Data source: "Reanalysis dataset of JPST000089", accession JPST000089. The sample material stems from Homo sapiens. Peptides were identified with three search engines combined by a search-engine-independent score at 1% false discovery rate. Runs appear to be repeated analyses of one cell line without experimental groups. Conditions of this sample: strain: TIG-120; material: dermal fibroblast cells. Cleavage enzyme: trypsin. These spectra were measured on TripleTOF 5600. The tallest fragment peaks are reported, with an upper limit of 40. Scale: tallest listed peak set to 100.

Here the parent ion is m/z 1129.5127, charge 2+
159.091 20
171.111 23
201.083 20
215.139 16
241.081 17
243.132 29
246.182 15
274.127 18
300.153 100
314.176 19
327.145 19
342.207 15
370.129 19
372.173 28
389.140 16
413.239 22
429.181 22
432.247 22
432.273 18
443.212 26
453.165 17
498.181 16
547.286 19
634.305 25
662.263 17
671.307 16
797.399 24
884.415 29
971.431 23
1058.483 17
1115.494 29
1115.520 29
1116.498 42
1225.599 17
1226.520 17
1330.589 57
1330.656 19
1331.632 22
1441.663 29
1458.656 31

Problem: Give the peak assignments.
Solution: 246.182 y2 | 547.286 y4 | 884.415 y7 | 971.431 y8 | 1058.483 y9 | 1115.494 y10 | 1330.589 y12 | 1458.656 y13 | 171.111 b2 | 300.153 b3 | 413.239 b4 | 1226.520 y11-NH3 | 215.139 EL-CO internal | 243.132 EL internal | 372.173 ELE internal | 443.212 AELE internal | 159.091 immonium W

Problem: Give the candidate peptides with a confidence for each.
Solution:
- VAELEEEQSQGSSSYSDWVK (confidence 0.99)

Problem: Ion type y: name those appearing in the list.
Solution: y2, y4, y7, y8, y9, y10, y12 and y13.

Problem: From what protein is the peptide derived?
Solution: Microtubule-associated protein 1A (MAP1A, P78559), residues 106 to 125.

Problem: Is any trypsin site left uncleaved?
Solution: Count: 0.